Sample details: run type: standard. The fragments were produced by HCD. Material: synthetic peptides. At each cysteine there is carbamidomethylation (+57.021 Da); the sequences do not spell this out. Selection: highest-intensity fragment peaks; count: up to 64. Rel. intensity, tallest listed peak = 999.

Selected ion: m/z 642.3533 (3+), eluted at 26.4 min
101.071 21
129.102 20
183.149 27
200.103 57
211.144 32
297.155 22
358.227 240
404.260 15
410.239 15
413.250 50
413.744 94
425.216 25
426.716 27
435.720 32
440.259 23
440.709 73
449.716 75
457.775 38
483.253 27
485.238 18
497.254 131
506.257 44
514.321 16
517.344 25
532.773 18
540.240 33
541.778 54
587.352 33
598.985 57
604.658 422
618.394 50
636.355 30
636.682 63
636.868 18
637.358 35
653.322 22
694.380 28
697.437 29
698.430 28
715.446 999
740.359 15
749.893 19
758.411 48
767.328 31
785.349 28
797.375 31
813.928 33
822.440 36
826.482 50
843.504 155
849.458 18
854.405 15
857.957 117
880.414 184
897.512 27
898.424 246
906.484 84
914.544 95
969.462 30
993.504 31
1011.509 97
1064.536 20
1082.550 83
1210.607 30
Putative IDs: {"IPAQQDSGTLAQPTLRTK": "high, 99%"}
Formula: C82H141N25O28
Monoisotopic mass: 1924.0378 Da
Bonds covered: 15 of 17
Measured neutral mass: 1924.038 Da
Residues whose order the peaks leave open: R16-K18
Fragment ions:
m/z 404.26: y3 +RTK
m/z 517.34: y4 +L
m/z 618.39: y5 +T
m/z 715.45: y6 +P
m/z 358.23: y6²⁺
m/z 843.50: y7 +Q
m/z 914.54: y8 +A
m/z 457.78: y8²⁺
m/z 514.32: y9²⁺ +L
m/z 636.87: y12²⁺ +SGT
m/z 694.38: y13²⁺ +D
m/z 758.41: y14²⁺ +Q
m/z 822.44: y15²⁺ +Q
m/z 857.96: y16²⁺ +A
m/z 906.48: y17²⁺ +P
m/z 604.66: y17³⁺
m/z 211.14: b2 +IP
m/z 410.24: b4 +AQ
m/z 653.32: b6 +QD
m/z 740.36: b7 +S
m/z 797.38: b8 +G
m/z 898.42: b9 +T
m/z 1011.51: b10 +L
m/z 1082.55: b11 +A
m/z 1210.61: b12 +Q
m/z 129.10: y1-H2O
m/z 697.44: y6-H2O
m/z 826.48: y7-NH3
m/z 413.25: y7-H2O²⁺
m/z 413.74: y7-NH3²⁺
m/z 897.51: y8-NH3
m/z 749.89: y14-NH3²⁺
m/z 813.93: y15-NH3²⁺
m/z 880.41: b9-H2O
m/z 993.50: b10-H2O
m/z 1064.54: b11-H2O
m/z 183.15: a2
m/z 636.36: precursor-H2O³⁺
m/z 636.68: precursor-NH3³⁺
m/z 200.10: internal AQ
m/z 297.16: internal PAQ
m/z 425.22: internal PAQQ
m/z 540.24: internal PAQQD
m/z 101.07: immonium Q